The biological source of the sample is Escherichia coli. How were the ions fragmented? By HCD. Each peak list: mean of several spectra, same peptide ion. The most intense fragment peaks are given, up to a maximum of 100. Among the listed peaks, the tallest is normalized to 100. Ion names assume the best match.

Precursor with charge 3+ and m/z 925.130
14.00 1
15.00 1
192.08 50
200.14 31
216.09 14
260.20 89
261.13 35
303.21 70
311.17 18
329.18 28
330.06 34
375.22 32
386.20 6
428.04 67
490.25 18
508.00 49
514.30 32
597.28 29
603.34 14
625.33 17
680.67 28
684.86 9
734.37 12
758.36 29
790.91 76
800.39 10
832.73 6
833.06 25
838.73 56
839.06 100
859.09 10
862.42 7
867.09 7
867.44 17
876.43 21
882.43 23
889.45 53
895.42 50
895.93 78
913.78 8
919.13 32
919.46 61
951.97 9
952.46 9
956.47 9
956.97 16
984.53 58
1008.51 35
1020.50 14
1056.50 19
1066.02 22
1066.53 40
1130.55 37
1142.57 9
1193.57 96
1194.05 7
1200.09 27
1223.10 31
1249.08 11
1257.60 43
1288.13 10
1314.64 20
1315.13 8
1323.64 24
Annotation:
260.20	y2 +LK
375.22	y3 +D
490.25	y4 +D
603.34	y5 +L
734.37	y6 +M
862.42	y7 +Q
1056.50	y9 +GH
1193.57	y10 +H
597.28	y10++
895.42	y15++
951.97	y16++ +I
1008.51	y17++ +L
1066.02	y18++ +D
1130.55	y19++ +E
1223.10	y21++ +GK
882.43	y23+++ +AE
200.14	b2 +KA
329.18	b3 +E
386.20	b4 +G
514.30	b5 +K
758.36	b7 +ED
984.53	b9 +LI
684.86	b12++ +PMR
790.91	b14++ +PD
956.47	b17++ +HGH
1020.50	b18++ +Q
1142.57	b20++ +ML
1200.09	b21++ +D
1257.60	b22++ +D
1314.64	y23-NH3++
311.17	b3-H2O
625.33	b6-H2O
1249.08	b22-NH3++
919.13	parent-H2O+++
919.46	parent-NH3+++
895.93	y15++ iso1
952.46	y16++ iso1
956.97	b17++ iso1
1066.53	y18++ iso1
1315.13	y23-NH3++ iso1
Best match: KAEGKEDLIPMRPDHGHQMLDDLK
Estimated probability: 99%
Theoretical neutral mass: 2772.3687 Da